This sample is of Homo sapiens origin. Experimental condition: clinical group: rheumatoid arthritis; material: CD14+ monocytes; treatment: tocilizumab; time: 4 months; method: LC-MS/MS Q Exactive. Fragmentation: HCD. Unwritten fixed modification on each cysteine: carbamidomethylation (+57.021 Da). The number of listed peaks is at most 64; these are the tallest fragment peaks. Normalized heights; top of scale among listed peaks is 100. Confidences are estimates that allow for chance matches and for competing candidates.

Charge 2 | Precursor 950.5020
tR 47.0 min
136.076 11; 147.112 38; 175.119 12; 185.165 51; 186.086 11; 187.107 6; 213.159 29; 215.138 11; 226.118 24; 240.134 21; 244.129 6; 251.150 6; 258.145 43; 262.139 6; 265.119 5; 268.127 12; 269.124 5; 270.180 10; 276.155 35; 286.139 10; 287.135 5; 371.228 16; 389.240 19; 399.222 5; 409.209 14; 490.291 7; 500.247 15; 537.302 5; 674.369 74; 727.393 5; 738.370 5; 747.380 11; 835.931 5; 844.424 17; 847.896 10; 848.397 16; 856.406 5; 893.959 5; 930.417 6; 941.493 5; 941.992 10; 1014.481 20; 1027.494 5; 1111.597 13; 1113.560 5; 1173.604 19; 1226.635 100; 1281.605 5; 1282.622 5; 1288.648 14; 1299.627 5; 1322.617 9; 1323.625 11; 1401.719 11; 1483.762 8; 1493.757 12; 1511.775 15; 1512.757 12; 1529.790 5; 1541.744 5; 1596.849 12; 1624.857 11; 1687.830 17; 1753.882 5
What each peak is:
147.11  y1
276.16  y2
389.24  y3
490.29  y4
674.37  y6
1173.60  y10
1288.65  y11
1401.72  y12
1529.79  y13
1687.83  y15
844.42  y15(2+)
893.96  y16(2+)
213.16  b2
270.18  b3
371.23  b4
727.39  b7
1111.60  b10
1226.64  b11
1511.78  b14
1624.86  b15
1753.88  b16
258.15  y2-H2O
1512.76  y13-NH3
1493.76  b14-H2O
747.38  b14-H2O(2+)
185.17  a2
1483.76  a14
1596.85  a15
941.49  parent-H2O(2+)
941.99  parent-NH3(2+)
215.14  internal-TI
268.13  internal-PST-H2O
269.12  internal-GTQ-H2O
286.14  internal-PST
287.14  internal-GTQ
399.22  internal-PSTI
500.25  internal-DLRD
Peptide: LVGTQIDLRDDPSTIEK (0.99)
PTMs: none | Elemental formula: C81H138N22O30 | Calculated mass: 1898.9949 Da | Precursor mass error: -2.9 ppm | Intensity explained: 74% | Backbone bonds with an ion: 13 of 16 | Source protein: Cell division control protein 42 homolog (CDC42, P60953)